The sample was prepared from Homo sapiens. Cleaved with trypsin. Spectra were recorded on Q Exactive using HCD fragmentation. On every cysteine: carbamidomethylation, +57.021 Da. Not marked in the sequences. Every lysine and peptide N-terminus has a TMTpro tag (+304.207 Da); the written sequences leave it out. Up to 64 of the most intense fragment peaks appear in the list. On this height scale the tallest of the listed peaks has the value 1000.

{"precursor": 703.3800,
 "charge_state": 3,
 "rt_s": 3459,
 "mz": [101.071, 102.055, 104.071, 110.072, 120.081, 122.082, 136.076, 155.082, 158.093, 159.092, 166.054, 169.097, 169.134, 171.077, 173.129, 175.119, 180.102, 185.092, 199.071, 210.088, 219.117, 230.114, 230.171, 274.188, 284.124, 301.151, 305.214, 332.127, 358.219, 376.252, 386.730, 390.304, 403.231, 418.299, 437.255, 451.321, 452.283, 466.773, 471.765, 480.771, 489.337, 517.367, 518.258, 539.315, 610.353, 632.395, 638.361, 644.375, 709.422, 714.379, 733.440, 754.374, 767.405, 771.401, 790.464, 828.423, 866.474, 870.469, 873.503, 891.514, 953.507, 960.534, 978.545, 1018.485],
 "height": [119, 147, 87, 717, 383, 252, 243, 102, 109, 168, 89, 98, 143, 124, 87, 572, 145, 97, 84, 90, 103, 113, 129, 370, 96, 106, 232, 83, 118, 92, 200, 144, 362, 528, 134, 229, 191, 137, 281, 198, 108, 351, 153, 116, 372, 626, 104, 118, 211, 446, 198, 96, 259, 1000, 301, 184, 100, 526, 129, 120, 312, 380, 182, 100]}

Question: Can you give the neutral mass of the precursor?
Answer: From (m/z − 1.00728) × 3 we get 2107.118 Da.

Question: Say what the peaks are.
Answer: y7 (771.401), b3 (632.395), y1 (175.119), b1 (418.299), y8 (870.469), y6 (714.379), b7-H2O (960.534), y2 (274.188), y3 (403.231), b2 (517.367), y9-CH4SO (953.507), b5 (790.464), intact tag (305.214), b4 (733.440), b7 (978.545), y4 (518.258), imm. E (102.055), a1 (390.304), b6-H2O (873.503), b6 (891.514), y1-NH3 (158.093), internal-GP (155.082), y7-NH3 (754.374)

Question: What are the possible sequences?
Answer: IVDTGTSLM[+15.9949]VGPVDEVR
Estimated probability: 0.99

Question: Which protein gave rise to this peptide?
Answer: Cathepsin D (CTSD, P07339), residues 293 to 309.

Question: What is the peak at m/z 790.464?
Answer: You are looking at b5 at m/z 790.464, which corresponds to the first 5 residues (IVDTG), charge 1+.